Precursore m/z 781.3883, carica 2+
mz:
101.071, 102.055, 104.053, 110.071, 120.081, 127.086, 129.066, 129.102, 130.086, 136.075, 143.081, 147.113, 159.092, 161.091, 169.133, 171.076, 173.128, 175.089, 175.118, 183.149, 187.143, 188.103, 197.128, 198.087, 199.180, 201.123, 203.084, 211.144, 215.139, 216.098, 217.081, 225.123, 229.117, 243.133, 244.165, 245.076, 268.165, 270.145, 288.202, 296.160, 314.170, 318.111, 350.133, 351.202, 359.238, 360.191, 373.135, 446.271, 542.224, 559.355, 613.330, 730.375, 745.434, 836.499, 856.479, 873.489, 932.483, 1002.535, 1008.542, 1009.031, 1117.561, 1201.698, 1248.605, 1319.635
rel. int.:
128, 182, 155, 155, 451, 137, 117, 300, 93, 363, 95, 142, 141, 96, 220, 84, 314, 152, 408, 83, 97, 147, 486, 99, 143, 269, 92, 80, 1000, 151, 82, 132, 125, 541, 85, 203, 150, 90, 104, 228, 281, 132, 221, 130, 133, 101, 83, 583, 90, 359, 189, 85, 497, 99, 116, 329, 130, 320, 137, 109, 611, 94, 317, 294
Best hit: ELAMDEQWISALR [high]
Explained intensity: 60%
Cleavages seen: 11 of 12
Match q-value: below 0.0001
Neutral mass: 1560.762 Da
Stretches of unproven order: E1-L2
Annotated peaks: 175.118 is y1, 288.202 is y2, 359.238 is y3, 446.271 is y4, 559.355 is y5, 745.434 is y6, 873.489 is y7, 1002.535 is y8, 1117.561 is y9, 1248.605 is y10, 1319.635 is y11, 243.133 is b2, 314.170 is b3, 225.123 is b2-H2O, 296.160 is b3-H2O, 542.224 is b5-H2O, 102.055 is a1, 215.139 is a2, 173.128 is internal-IS-CO, 175.089 is internal-AM-CO, 201.123 is internal-IS, 203.084 is internal-AM, 217.081 is internal-DE-CO, 245.076 is internal-DE, 318.111 is internal-AMD, 373.135 is internal-DEQ, 101.071 is immonium Q, 104.053 is immonium M, 159.092 is immonium W

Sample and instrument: Sample source (organism): Drosophila melanogaster. Peptides were generated by digestion with trypsin. The instrument was Q Exactive, and the fragmentation method was HCD.